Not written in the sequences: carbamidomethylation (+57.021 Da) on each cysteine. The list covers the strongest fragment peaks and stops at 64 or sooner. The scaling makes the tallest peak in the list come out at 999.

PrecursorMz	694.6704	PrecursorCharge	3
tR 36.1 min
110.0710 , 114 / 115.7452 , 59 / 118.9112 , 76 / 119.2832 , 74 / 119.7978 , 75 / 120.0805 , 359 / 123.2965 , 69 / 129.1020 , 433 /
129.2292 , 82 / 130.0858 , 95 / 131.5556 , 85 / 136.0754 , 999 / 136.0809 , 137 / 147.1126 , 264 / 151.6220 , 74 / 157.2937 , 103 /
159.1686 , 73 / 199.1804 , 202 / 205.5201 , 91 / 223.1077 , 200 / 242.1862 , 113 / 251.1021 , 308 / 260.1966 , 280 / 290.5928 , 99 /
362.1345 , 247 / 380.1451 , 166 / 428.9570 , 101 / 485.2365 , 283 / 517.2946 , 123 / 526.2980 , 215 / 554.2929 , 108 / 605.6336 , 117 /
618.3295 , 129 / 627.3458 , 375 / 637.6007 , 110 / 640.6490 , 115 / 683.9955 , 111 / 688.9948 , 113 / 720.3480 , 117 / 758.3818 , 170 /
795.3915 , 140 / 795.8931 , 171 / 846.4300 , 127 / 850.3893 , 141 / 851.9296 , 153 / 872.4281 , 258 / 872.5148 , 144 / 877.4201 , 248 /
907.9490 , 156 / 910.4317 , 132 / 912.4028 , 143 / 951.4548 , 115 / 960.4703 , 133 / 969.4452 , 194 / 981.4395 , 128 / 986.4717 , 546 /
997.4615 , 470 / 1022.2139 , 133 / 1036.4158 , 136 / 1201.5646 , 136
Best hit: YSEIKNDFVNNMTHELK (confident, 99%)
PTMs: none; Molecular formula: C91H140N24O30S; Calculated monoisotopic mass: 2080.9888 Da; Backbone bonds with an ion: 12 of 16; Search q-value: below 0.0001; Residues whose order the peaks leave open: Y1-S2, K5-D7, H14-E15
Interpreted peaks:
147.1126,y1
260.1966,y2
526.2980,y4
627.3458,y5
758.3818,y6
872.4281,y7
986.4717,y8
795.3915,y13²⁺
851.9296,y14²⁺
251.1021,b2
380.1451,b3
850.3893,b7
997.4615,b8
129.1020,y1-H2O
130.0858,y1-NH3
242.1862,y2-H2O
969.4452,y8-NH3
951.4548,y16-NH3²⁺
362.1345,b3-H2O
223.1077,a2
688.9948,precursor-NH3³⁺
110.0710,Imm-H
120.0805,Imm-F
136.0754,Imm-Y
795.8931,y13²⁺ isotope

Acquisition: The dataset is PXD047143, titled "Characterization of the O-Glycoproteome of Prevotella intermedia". Organism: Prevotella intermedia ATCC 25611 = DSM 20706. Recorded for this sample: strain: ATCC 25611. Protease used: trypsin. Acquisition instrument: Orbitrap Fusion Lumos.